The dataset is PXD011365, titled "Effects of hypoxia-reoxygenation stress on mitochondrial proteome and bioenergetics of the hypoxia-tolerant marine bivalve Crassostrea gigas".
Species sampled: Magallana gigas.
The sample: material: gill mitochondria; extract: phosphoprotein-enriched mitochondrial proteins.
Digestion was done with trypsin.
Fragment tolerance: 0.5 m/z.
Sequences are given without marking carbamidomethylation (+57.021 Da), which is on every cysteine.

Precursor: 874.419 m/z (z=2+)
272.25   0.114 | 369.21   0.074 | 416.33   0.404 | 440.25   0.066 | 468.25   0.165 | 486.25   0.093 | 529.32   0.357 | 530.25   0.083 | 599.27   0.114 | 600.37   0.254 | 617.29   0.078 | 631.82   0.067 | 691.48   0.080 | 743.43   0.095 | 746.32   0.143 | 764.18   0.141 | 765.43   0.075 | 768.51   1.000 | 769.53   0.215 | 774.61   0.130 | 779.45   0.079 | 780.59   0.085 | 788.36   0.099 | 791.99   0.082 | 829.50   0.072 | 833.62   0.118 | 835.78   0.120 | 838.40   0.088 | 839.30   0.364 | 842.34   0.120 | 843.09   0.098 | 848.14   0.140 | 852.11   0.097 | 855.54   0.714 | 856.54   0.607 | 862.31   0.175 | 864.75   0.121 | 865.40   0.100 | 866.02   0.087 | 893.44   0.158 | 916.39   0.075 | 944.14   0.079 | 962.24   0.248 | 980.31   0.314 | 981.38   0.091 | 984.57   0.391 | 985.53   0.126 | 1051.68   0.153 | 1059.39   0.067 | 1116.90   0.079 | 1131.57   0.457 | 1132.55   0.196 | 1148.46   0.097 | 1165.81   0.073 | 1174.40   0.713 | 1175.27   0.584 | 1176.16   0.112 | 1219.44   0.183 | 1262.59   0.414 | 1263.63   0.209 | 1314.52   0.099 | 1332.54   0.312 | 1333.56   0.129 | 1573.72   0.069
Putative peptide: EAADVMM(+15.99)ESPAAIQLR
Estimated confidence: 99%
Modified residues: oxidation on M7 | Calculated monoisotopic mass: 1746.8281 Da | Explained intensity: 61% | Bonds covered: 11 of 15 | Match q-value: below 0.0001 | Order taken from the database: E1-A2, D4-V5, P10-A11, Q14-L15
Fragment ions:
| m/z | ion |
|---|---|
| 272.25 | b3 |
| 369.21 | b4-H2O |
| 416.33 | y3 |
| 468.25 | b5-H2O |
| 486.25 | b5 |
| 529.32 | y4 |
| 530.25 | y4 isotope |
| 599.27 | b6-H2O |
| 600.37 | y5 |
| 617.29 | b6 |
| 631.82 | y11++ |
| 746.32 | b7-H2O |
| 764.18 | b7 |
| 768.51 | y7 |
| 769.53 | y7 isotope |
| 774.61 | y14++ |
| 838.40 | y8-NH3 |
| 855.54 | y8 |
| 865.40 | parent-H2O++ |
| 893.44 | b8 |
| 980.31 | b9 |
| 981.38 | b9 isotope |
| 984.57 | y9 |
| 985.53 | y9 isotope |
| 1059.39 | b10-H2O |
| 1131.57 | y10 |
| 1132.55 | y10 isotope |
| 1148.46 | b11 |
| 1219.44 | b12 |
| 1262.59 | y11 |
| 1263.63 | y11 isotope |
| 1314.52 | b13-H2O |
| 1332.54 | b13 |
| 1333.56 | b13 isotope |
| 1573.72 | b15 |